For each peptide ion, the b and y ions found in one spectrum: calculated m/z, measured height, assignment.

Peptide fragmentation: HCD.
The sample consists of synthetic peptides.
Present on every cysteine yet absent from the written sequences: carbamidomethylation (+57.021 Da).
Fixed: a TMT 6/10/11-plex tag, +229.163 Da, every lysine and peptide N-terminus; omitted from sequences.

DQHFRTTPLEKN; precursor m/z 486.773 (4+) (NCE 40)
moz=133.061, RelativeIntensity=42, ann=y1
moz=305.661, RelativeIntensity=10, ann=b3++
moz=338.849, RelativeIntensity=8, ann=b6+++
moz=345.197, RelativeIntensity=83, ann=b1
moz=372.531, RelativeIntensity=20, ann=b7+++
moz=404.882, RelativeIntensity=6, ann=b8+++
moz=457.246, RelativeIntensity=14, ann=b5++
moz=473.256, RelativeIntensity=17, ann=b2
moz=490.319, RelativeIntensity=80, ann=y2
moz=507.770, RelativeIntensity=19, ann=b6++
moz=558.293, RelativeIntensity=100, ann=b7++
moz=604.677, RelativeIntensity=5, ann=b11+++
moz=606.820, RelativeIntensity=12, ann=b8++
moz=610.315, RelativeIntensity=14, ann=b3
moz=619.361, RelativeIntensity=52, ann=y3
moz=663.362, RelativeIntensity=29, ann=b9++
moz=667.885, RelativeIntensity=4, ann=y9++
moz=727.883, RelativeIntensity=13, ann=b10++
moz=732.445, RelativeIntensity=6, ann=y4
moz=757.383, RelativeIntensity=4, ann=b4

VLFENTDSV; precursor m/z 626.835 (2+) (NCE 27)
moz=118.086, RelativeIntensity=15, ann=y1
moz=205.118, RelativeIntensity=85, ann=y2
moz=320.145, RelativeIntensity=12, ann=y3
moz=329.239, RelativeIntensity=14, ann=b1
moz=421.193, RelativeIntensity=5, ann=y4
moz=442.323, RelativeIntensity=42, ann=b2
moz=535.236, RelativeIntensity=5, ann=y5
moz=589.391, RelativeIntensity=62, ann=b3
moz=718.434, RelativeIntensity=100, ann=b4
moz=832.477, RelativeIntensity=76, ann=b5
moz=933.524, RelativeIntensity=47, ann=b6
moz=1048.551, RelativeIntensity=81, ann=b7
moz=1135.583, RelativeIntensity=11, ann=b8

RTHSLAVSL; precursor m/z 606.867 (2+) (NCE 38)
moz=110.071, RelativeIntensity=6, ann=immonium H
moz=132.102, RelativeIntensity=5, ann=y1
moz=219.134, RelativeIntensity=16, ann=y2
moz=318.202, RelativeIntensity=1, ann=y3
moz=356.209, RelativeIntensity=14, ann=b4++
moz=386.271, RelativeIntensity=2, ann=b1
moz=412.751, RelativeIntensity=39, ann=b5++
moz=448.269, RelativeIntensity=100, ann=b6++
moz=497.803, RelativeIntensity=39, ann=b7++
moz=541.319, RelativeIntensity=14, ann=b8++
moz=624.378, RelativeIntensity=2, ann=b3
moz=711.410, RelativeIntensity=2, ann=b4
moz=726.414, RelativeIntensity=2, ann=y7
moz=824.494, RelativeIntensity=4, ann=b5
moz=895.531, RelativeIntensity=12, ann=b6
moz=994.600, RelativeIntensity=3, ann=b7

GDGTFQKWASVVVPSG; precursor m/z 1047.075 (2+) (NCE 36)
moz=163.071, RelativeIntensity=2, ann=y2
moz=260.124, RelativeIntensity=26, ann=y3
moz=287.192, RelativeIntensity=2, ann=b1
moz=359.193, RelativeIntensity=4, ann=y4
moz=402.219, RelativeIntensity=17, ann=b2
moz=459.240, RelativeIntensity=1, ann=b3
moz=560.288, RelativeIntensity=3, ann=b4
moz=689.880, RelativeIntensity=18, ann=b8++
moz=707.356, RelativeIntensity=3, ann=b5
moz=725.398, RelativeIntensity=30, ann=b9++
moz=768.914, RelativeIntensity=100, ann=b10++
moz=817.959, RelativeIntensity=9, ann=y13++
moz=818.448, RelativeIntensity=79, ann=b11++
moz=835.415, RelativeIntensity=5, ann=b6
moz=867.983, RelativeIntensity=72, ann=b12++
moz=917.517, RelativeIntensity=15, ann=b13++
moz=1192.673, RelativeIntensity=3, ann=b7
moz=1378.752, RelativeIntensity=3, ann=b8
moz=1449.789, RelativeIntensity=2, ann=b9
moz=1536.821, RelativeIntensity=2, ann=b10
moz=1635.890, RelativeIntensity=2, ann=b11
moz=1734.958, RelativeIntensity=1, ann=b12

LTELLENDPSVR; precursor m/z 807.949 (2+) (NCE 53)
moz=175.119, RelativeIntensity=100, ann=y1
moz=274.187, RelativeIntensity=14, ann=y2
moz=343.254, RelativeIntensity=50, ann=b1
moz=361.219, RelativeIntensity=6, ann=y3
moz=444.302, RelativeIntensity=29, ann=b2
moz=458.272, RelativeIntensity=86, ann=y4
moz=573.345, RelativeIntensity=49, ann=b3
moz=686.429, RelativeIntensity=16, ann=b4
moz=799.513, RelativeIntensity=3, ann=b5